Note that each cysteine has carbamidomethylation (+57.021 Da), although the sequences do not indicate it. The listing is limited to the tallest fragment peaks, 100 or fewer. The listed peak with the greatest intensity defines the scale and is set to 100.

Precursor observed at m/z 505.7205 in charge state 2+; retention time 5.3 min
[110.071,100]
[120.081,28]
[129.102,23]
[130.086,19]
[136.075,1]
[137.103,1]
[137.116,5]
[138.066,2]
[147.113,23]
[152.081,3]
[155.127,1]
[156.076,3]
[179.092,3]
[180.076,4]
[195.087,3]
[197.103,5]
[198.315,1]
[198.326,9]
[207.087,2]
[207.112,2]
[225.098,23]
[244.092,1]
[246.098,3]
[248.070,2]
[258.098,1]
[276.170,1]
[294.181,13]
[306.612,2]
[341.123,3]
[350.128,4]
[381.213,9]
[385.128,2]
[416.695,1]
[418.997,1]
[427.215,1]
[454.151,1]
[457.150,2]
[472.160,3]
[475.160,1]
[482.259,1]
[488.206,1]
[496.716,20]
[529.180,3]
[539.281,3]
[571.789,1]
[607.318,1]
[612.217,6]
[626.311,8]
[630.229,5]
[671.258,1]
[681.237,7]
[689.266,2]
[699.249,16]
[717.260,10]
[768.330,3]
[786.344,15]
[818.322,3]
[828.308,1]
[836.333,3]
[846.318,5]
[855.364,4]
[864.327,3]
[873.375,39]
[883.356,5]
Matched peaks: 147.113 is y1 +K, 294.181 is y2 +F, 381.213 is y3 +S, 482.259 is y4 +T, 539.281 is y5 +G, 626.311 is y6 +S, 786.344 is y7 +C, 873.375 is y8 +S, 225.098 is b2 +HS, 385.128 is b3 +C, 472.160 is b4 +S, 529.180 is b5 +G, 630.229 is b6 +T, 717.260 is b7 +S, 864.327 is b8 +F, 129.102 is y1-H2O, 130.086 is y1-NH3, 276.170 is y2-H2O, 768.330 is y7-H2O, 855.364 is y8-H2O, 207.087 is b2-H2O, 454.151 is b4-H2O, 612.217 is b6-H2O, 306.612 is b6-H2O++, 699.249 is b7-H2O, 350.128 is b7-H2O++, 846.318 is b8-H2O, 197.103 is a2, 689.266 is a7, 836.333 is a8, 496.716 is p-H2O++, 248.070 is int(SC), 110.071 is Imm-H, 120.081 is Imm-F
What it could be:
1. HSCSGTSFK	99%
Mods: only the fixed ones
Chemical formula: C41H63N13O15S
Calculated mass: 1009.4287 Da
Mass error: -2.3 ppm
Species: Homo sapiens

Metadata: The sample under study is from Homo sapiens. Recorded for this sample: strain: HEK293; material: cells; extract: total proteome; method: SILAC labelling; fraction: 02. Proteolysis: trypsin. Fragmented using HCD.